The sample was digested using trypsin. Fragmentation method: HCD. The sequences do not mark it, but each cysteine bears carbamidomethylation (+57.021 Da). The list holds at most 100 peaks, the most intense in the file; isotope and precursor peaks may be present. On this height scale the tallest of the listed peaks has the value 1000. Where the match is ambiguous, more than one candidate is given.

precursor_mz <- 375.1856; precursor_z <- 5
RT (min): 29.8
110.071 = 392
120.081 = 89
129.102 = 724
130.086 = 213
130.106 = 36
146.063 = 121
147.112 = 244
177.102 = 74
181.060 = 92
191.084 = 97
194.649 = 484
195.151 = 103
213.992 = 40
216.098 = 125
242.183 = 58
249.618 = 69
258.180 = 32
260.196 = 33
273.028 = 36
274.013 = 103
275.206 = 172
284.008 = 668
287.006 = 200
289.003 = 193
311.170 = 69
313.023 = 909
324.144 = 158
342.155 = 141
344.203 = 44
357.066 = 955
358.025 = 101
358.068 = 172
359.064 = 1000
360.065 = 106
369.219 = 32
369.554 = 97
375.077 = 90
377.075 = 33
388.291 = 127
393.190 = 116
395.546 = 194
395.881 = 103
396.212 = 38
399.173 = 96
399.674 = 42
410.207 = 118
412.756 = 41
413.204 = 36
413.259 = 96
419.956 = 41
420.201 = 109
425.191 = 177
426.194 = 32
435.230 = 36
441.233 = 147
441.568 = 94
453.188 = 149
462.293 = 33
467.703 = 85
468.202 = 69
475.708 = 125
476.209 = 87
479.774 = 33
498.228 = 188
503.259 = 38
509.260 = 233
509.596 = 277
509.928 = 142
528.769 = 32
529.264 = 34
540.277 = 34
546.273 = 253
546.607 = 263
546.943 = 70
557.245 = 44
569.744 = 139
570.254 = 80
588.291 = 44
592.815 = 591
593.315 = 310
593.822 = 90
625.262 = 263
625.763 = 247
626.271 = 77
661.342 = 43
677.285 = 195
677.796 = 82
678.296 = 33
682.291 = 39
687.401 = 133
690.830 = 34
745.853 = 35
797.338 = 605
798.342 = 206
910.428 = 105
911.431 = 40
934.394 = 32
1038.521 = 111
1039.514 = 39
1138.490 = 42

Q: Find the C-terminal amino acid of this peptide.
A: Lysine, i.e. K.

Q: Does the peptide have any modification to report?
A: None.

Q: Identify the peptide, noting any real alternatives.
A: MSQGFHPERDPSDLKK
Estimated confidence: near certain, 99%

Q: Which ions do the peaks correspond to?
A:
110.071 → imm. H
120.081 → imm. F
129.102 → y1-H2O+
130.086 → y1-NH3+
130.106 → y1-H2O+ 13C
147.112 → y1+
191.084 → a2+
194.649 → y3++
195.151 → y3++ 13C
258.180 → y2-NH3+
275.206 → y2+
342.155 → int GFH
344.203 → y6++
388.291 → y3+
395.546 → y10+++
395.881 → y10+++ 13C
396.212 → y10+++ 13C2
413.204 → int PSDL
441.233 → y11+++
441.568 → y11+++ 13C
479.774 → y8++
498.228 → int PERD
509.260 → y13+++
509.596 → y13+++ 13C
509.928 → y13+++ 13C2
592.815 → y10++
593.315 → y10++ 13C
661.342 → y11++
687.401 → y6+

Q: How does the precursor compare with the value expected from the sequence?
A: The error is -4.2 ppm, given a calculated m/z of 375.1872.